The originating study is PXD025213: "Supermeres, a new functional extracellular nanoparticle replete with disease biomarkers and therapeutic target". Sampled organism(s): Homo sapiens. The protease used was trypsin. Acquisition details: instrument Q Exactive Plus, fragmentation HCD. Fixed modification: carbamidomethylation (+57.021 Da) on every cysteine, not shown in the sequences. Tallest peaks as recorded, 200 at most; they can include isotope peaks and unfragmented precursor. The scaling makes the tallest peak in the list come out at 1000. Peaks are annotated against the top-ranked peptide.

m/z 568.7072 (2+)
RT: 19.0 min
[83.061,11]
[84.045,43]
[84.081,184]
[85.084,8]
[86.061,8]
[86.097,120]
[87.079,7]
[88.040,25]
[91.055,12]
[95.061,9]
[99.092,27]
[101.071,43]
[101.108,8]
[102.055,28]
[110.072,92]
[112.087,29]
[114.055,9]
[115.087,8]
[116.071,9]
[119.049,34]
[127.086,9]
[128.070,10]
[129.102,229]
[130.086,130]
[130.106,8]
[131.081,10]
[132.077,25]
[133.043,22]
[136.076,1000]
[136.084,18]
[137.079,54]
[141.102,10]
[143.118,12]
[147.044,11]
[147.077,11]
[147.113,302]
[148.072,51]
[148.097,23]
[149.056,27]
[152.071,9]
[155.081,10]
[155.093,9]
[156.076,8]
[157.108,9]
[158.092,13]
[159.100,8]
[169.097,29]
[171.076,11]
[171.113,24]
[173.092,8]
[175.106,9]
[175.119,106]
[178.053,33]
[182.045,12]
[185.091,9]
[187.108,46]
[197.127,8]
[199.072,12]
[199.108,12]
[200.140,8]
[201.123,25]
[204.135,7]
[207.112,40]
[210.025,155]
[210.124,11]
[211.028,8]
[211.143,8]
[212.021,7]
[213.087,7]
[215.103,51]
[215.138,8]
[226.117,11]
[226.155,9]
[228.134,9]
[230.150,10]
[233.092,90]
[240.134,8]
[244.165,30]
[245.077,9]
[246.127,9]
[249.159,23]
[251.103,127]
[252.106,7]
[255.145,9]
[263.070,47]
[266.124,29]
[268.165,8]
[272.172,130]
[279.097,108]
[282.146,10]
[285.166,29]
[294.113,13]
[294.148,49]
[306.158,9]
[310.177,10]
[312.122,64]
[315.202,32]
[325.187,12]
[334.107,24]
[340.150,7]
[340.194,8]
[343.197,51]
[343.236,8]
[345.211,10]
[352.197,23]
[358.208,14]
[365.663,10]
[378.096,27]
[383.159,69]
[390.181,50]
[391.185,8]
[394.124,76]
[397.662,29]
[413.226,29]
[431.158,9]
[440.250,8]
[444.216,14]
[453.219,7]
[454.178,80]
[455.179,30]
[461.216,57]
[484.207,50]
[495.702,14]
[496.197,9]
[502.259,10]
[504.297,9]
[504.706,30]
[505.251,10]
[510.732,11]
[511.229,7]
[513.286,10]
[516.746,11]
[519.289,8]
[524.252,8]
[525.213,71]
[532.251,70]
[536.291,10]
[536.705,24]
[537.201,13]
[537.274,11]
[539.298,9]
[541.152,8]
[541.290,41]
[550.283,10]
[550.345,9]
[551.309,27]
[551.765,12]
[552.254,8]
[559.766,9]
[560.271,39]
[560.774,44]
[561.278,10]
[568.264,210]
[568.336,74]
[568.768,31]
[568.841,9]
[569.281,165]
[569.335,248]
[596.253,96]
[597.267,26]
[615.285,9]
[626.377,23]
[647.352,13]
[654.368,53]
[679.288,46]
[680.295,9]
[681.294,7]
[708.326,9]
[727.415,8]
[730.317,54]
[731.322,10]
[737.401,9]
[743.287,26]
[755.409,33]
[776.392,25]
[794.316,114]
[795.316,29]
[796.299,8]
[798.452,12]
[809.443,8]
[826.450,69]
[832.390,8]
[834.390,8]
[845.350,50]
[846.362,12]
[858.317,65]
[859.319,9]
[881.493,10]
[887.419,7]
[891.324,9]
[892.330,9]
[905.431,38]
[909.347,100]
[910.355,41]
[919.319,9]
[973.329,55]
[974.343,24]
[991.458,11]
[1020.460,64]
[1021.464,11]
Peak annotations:
* 147.113 = y1
* 294.148 = y2
* 454.178 = y3
* 525.213 = y4
* 596.253 = y5
* 743.287 = y6
* 858.317 = y7
* 279.097 = b2
* 394.124 = b3
* 129.102 = y1-H2O
* 130.086 = y1-NH3
* 230.150 = y2-CH4SO
* 390.181 = y3-CH4SO
* 461.216 = y4-CH4SO
* 532.251 = y5-CH4SO
* 679.288 = y6-CH4SO
* 794.316 = y7-CH4SO
* 909.347 = y8-CH4SO
* 251.103 = a2
* 536.705 = prec-CH4SO++
* 334.107 = internal-DM[+15.9949]A
* 378.096 = internal-DDM[+15.9949]
* 84.081 = immonium K-NH3
* 88.040 = immonium D
* 101.108 = immonium K
* 133.043 = immonium C(cam)
* 136.076 = immonium Y
* 85.084 = immonium K-NH3 M+1
* 130.106 = y1-H2O M+1
* 137.079 = immonium Y M+1
* 252.106 = a2 M+1
* 391.185 = y3-CH4SO M+1
* 455.179 = y3 M+1
* 680.295 = y6-CH4SO M+1
* 681.294 = y6-CH4SO M+2
* 795.316 = y7-CH4SO M+1
* 859.319 = y7 M+1
* 910.355 = y8-CH4SO M+1
Putative IDs:
  YDDM[+15.9949]AACM[+15.9949]K 99%
Mods: oxidation on M4 and oxidation on M8
Molecular formula: C44H69N11O18S3
Calculated monoisotopic mass: 1135.3984 Da
Error: +1.3 ppm
Bonds covered: 7 of 8
Species: Homo sapiens
Residues the ladder does not order: Y1-D2